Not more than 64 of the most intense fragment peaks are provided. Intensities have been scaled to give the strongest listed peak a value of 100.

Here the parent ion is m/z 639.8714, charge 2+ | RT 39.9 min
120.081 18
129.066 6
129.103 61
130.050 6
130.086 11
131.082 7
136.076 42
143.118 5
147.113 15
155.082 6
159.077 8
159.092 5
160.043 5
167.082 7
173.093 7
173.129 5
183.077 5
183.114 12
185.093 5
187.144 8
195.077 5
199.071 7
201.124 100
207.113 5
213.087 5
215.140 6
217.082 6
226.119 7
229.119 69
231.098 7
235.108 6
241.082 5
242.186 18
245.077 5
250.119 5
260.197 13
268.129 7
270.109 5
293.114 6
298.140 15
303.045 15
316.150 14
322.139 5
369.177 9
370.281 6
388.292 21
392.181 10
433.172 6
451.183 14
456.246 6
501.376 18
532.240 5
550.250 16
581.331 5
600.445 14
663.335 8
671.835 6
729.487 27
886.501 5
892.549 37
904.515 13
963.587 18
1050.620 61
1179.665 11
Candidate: VESAYEVIKLK, probability 99%
Elemental formula: C59H99N13O18
Theoretical neutral mass: 1277.7231 Da
Precursor mass error: +4.0 ppm
Explained intensity: 76%
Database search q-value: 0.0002
Measured neutral mass: 1277.728 Da
Cleavage: one end was not made by the enzyme
Assignments: y(1)-H2O at 129.103; y(1)-NH3 at 130.086; int SA-CO at 131.082; Y immonium at 136.076; y(1) at 147.113; int SA at 159.077; int ES-H2O at 199.071; a(2) at 201.124; int AY-CO at 207.113; int ES at 217.082; b(2) at 229.119; int AY at 235.108; y(2)-H2O at 242.186; y(2) at 260.197; int YE at 293.114; b(3)-H2O at 298.140; b(3) at 316.150; int SAY at 322.139; b(4)-H2O at 369.177; y(3)-H2O at 370.281; y(3) at 388.292; int YEV at 392.181; int ESAY at 451.183; y(4) at 501.376; b(5)-H2O at 532.240; b(5) at 550.250; y(10)-H2O^2 at 581.331; y(5) at 600.445; y(6) at 729.487; y(7) at 892.549; y(8) at 963.587; y(9) at 1050.620; y(10) at 1179.665

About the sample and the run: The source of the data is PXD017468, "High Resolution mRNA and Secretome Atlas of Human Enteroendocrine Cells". This one is from Homo sapiens. Sample conditions: material: organoid conditioned medium; treatment: forskolin; dose: 10 µM; time: 24 h secretion after 5 days differentiation; extract: 10 kDa filtrate, endogenous peptides. The digestion used trypsin. MS2 spectra: HCD, acquired on Q Exactive HF.